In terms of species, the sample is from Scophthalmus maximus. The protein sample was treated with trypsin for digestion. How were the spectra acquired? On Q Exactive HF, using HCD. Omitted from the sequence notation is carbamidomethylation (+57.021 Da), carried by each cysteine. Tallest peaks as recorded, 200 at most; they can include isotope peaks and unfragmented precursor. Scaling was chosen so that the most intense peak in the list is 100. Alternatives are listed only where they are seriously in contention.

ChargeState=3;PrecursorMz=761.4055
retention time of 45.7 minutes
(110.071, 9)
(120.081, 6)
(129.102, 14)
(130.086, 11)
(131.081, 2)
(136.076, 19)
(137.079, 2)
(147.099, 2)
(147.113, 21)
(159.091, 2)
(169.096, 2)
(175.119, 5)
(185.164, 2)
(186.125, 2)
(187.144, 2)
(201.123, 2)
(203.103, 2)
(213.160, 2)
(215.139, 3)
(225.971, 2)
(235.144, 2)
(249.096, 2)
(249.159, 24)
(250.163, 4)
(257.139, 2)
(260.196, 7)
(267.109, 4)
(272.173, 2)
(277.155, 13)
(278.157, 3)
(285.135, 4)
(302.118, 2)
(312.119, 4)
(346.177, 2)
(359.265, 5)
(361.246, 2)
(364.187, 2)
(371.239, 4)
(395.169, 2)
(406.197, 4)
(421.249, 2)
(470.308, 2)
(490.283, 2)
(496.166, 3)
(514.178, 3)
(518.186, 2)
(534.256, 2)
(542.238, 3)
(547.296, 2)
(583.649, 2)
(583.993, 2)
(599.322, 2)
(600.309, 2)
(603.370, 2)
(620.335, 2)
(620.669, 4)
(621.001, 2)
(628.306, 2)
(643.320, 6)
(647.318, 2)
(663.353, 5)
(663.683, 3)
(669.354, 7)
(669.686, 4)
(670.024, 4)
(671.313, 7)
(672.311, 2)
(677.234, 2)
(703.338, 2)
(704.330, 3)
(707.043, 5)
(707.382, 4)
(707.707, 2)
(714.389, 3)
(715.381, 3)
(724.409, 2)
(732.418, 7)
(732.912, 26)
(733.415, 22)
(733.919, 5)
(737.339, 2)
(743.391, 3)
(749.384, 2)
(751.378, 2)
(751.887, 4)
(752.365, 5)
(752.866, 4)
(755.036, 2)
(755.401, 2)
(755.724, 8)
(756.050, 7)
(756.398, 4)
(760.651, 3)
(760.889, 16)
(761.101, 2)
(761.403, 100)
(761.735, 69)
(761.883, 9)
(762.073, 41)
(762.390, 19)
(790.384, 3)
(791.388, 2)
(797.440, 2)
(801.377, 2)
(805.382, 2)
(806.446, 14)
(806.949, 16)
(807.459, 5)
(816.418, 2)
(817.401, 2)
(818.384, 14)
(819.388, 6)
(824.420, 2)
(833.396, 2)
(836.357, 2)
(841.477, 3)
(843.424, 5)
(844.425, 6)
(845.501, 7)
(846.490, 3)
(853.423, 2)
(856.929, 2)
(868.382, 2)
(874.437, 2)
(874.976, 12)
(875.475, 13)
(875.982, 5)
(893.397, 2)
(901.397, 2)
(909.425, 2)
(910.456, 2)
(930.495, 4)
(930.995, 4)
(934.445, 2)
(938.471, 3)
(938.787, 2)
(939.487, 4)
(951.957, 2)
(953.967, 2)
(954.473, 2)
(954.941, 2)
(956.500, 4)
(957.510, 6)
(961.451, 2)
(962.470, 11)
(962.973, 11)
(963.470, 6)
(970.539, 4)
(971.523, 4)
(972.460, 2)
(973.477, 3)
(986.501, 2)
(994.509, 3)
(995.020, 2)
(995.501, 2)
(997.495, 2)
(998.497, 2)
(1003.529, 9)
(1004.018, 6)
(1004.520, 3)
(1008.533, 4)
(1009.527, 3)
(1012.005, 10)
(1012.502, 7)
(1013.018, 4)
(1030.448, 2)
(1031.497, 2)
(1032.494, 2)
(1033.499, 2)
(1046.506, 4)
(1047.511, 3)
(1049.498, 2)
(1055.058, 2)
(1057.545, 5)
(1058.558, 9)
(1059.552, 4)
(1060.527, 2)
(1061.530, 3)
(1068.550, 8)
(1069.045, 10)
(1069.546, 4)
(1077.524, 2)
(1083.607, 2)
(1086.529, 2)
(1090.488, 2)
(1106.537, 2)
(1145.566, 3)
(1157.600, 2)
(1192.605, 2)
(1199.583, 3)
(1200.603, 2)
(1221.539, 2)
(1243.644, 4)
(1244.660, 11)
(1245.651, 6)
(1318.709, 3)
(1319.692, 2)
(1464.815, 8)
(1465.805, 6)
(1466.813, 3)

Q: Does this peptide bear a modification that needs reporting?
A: No.

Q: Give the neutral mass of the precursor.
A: The calculation (m/z − 1.00728) × 3 returns 2281.195 Da.

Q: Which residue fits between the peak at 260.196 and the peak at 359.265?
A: Observed 99.069, residue mass 99.068, matched to valine (V).

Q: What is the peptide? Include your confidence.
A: YLEQHFPGLNIENRPDVLK - confident

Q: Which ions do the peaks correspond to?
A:
761.40	prec^3
761.74	prec^3 13C
762.07	prec^3 13C2
732.91	y13^2
249.16	a2
733.42	y13^2 13C
147.11	y1
136.08	imm Y
806.95	y14^2 13C
129.10	y1-H2O
806.45	y14^2
818.38	b6
875.48	y15^2 13C
277.16	b2
874.98	y15^2
962.97	b16^2 13C
962.47	b16^2
130.09	y1-NH3
1012.01	b17^2
1069.05	b18^2 13C
1003.53	y17^2
110.07	imm H
1068.55	b18^2
755.72	prec-NH3^3
1464.82	y13
669.35	y17^3
1012.50	b17^2 13C
671.31	b5
260.20	y2
819.39	b6 13C
963.47	b16^2 13C2
120.08	imm F
643.32	a5
875.98	y15^2 13C2
359.27	y3
707.04	y18^3
733.92	y13^2 13C2
970.54	y8
930.50	y16-NH3^2
669.69	y17^3 13C
250.16	a2 13C
670.02	y17^3 13C2
285.14	internal HF
1069.55	b18^2 13C2
931.00	y16-NH3^2 13C
707.38	y18^3 13C
406.20	b3
1199.58	b10
790.38	a6
542.24	internal EQHF
278.16	b2 13C
755.40	prec-H2O^3
213.16	internal VL
421.25	y7^2
1083.61	y9
534.26	b4
672.31	b5 13C
395.17	internal EQH
185.16	internal VL-CO
972.46	b8
797.44	y14-H2O^2
137.08	imm Y 13C
257.14	internal HF-CO
791.39	a6 13C
Another precursor seems to contribute: IYSVTLEEDVPVR (2+), giving y1 175.12, b3 364.19, y3 371.24, y4 470.31, y7 843.42, y8 956.50, y9 1057.55